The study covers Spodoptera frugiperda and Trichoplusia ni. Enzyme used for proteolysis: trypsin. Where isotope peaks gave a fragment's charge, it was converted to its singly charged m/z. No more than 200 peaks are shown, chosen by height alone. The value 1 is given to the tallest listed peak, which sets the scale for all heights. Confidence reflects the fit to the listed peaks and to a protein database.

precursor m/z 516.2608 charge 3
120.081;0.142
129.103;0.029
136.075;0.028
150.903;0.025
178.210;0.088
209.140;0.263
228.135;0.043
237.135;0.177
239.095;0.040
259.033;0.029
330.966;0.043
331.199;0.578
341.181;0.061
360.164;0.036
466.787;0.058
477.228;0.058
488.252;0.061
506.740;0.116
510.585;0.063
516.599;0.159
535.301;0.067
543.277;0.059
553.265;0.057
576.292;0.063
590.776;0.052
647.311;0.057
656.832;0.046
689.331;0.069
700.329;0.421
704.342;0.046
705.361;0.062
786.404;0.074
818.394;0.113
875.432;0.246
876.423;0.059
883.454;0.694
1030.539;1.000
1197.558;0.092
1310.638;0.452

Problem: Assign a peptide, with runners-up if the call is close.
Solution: HVLGAGHGNQVNGMR (prob. 0.99)

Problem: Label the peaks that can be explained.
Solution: 209.140 a2, 237.135 b2, 477.228 y4, 506.740 y9 2+, 510.585 precursor-NH3 3+, 535.301 b6, 576.292 y5, 590.776 y12-NH3 2+, 647.311 y13-NH3 2+, 704.342 y6, 705.361 y14 2+, 818.394 y7, 875.432 y8, 1197.558 y12, 1310.638 y13

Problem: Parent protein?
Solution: Actin-interacting protein 1 (LOC113501771, A0A7E5WEF2, Trichoplusia ni), residues 361 to 375.

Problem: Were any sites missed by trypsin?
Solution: Missed sites: 0.

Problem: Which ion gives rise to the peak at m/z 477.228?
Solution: m/z 477.228 is due to y4, that is, the last 4 residues (NGMR), charge 1+.